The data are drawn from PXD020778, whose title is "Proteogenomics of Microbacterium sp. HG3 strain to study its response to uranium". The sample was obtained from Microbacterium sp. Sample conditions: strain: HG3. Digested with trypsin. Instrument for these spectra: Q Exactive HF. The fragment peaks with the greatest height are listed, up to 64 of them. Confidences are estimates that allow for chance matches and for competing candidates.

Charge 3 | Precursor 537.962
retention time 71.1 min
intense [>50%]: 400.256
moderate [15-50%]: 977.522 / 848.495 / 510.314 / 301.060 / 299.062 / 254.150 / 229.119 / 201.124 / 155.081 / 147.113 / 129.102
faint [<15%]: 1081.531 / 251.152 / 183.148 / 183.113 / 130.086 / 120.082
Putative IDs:
1. IDGVLHEFSTIPGVK (probable)
Modified residues: none
Formula: C74H118N18O22
Calculated monoisotopic mass: 1610.8668 Da
Bond coverage: 4 of 14
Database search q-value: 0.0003
Observed mass: 1610.864 Da
Fragment matches: 120.082 F immonium; 129.102 y1-H2O; 130.086 y1-NH3; 147.113 y1; 155.081 int(PG); 201.124 a2; 229.119 b2; 251.152 int(LH); 254.150 int(PGV); 400.256 y4; 848.495 y8; 1081.531 b10-H2O